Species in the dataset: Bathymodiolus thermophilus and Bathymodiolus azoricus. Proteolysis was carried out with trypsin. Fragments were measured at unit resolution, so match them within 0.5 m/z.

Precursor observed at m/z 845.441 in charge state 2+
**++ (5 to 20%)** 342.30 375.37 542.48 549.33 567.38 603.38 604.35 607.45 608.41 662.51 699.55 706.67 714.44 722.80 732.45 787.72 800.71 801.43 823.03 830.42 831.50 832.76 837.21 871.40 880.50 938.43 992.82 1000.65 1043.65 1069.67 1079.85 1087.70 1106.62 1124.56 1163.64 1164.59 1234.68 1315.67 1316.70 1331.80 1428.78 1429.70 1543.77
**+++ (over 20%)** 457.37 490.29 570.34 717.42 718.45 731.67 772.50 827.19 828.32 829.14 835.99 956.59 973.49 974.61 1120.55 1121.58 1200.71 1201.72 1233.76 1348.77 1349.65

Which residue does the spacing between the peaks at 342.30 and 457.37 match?
Gap of 115.07 observed, consistent with residue mass 115.03 for aspartate (D).

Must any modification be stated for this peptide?
The answer is no.

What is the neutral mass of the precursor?
From (m/z − 1.00728) × 2 we get 1688.867 Da.

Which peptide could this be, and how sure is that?
DLIDLFQQNLDLDK
Estimated confidence: 99%

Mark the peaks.
y3 +LDK = 375.37, y4 +D = 490.29, y5 +L = 603.38, y8 +QQN = 973.49, y9 +F = 1120.55, y10 +L = 1233.76, y11 +D = 1348.77, y12++ +I = 731.67, b3 +DLI = 342.30, b4 +D = 457.37, b5 +L = 570.34, b9 = 1087.70, b10 +L = 1200.71, b11 +D = 1315.67, b12 +L = 1428.78, b13 +D = 1543.77, b9-H2O = 1069.67, y6 or b6 = 717.42, b8-NH3 or y8-NH3 = 956.59, precursor-H2O++ = 835.99, y8 isotope = 974.61, y9 isotope = 1121.58, b10 isotope = 1201.72, y10 isotope = 1234.68, b11 isotope = 1316.70, y11 isotope = 1349.65, b12 isotope = 1429.70

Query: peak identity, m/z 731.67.
m/z 731.67 is y12++: the last 12 residues (IDLFQQNLDLDK), charge 2+.

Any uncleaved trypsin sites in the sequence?
Count: 0.

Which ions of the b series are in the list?
b3, b4, b5, b9, b10, b11, b12 and b13.

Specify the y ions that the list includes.
y3, y4, y5, y8, y9, y10, y11 and y12.